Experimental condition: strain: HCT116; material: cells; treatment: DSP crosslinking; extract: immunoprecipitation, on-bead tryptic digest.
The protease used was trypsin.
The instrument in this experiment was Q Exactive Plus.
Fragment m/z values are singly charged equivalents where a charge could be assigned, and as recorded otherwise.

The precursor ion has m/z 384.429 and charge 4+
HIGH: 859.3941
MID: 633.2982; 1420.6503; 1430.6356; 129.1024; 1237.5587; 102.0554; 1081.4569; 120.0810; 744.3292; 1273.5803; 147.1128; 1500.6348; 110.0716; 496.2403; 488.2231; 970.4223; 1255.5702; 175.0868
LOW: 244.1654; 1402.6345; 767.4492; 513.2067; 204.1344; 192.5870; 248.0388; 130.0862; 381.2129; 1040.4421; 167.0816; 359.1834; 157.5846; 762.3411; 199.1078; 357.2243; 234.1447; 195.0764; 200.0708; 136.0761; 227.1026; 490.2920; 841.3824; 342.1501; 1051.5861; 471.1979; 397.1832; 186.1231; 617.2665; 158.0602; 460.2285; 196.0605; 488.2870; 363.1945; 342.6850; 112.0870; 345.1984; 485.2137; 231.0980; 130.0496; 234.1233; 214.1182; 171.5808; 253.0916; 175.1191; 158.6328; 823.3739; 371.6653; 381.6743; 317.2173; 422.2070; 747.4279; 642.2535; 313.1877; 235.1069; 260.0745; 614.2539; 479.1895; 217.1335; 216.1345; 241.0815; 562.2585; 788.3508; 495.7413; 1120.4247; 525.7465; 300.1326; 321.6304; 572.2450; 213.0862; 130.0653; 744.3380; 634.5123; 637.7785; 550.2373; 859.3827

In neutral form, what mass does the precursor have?
That works out to 1533.687 Da: (m/z − 1.00728) × 4.

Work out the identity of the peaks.
147.11 is y1 +K, 234.14 is y2 +S, 381.21 is y3 +F, 496.24 is y4 +D, 633.30 is y5 +H, 762.34 is y6 +E, 381.67 is y6(2+), 859.39 is y7 +P, 1273.58 is y10 +REE, 1420.65 is y11 +F, 129.10 is y1-H2O, 130.09 is y1-NH3, 216.13 is y2-H2O, 744.33 is y6-H2O, 841.38 is y7-H2O, 970.42 is y8-H2O, 550.24 is y9-H2O(2+), 1255.57 is y10-H2O, 1402.63 is y11-H2O, 234.12 is a2, 199.11 is internal EP-CO, 227.10 is internal EP, 235.11 is internal FS, 253.09 is internal HD, 479.19 is internal PEHD, 562.26 is internal FREE, 102.06 is imm(E), 110.07 is imm(H), 112.09 is imm(R-NH3), 120.08 is imm(F)

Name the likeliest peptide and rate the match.
NFREEPEHDFSK (prob. 0.99)

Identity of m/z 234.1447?
The ion observed at m/z 234.1447 is y2. It represents the last 2 residues (SK), charge 1+.

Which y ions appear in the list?
y1, y2, y3, y4, y5, y6, y7, y10 and y11.

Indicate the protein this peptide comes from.
Transforming acidic coiled-coil-containing protein 1 (TACC1, O75410), residues 134 to 145.

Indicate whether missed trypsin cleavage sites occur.
The peptide has 1, after R3.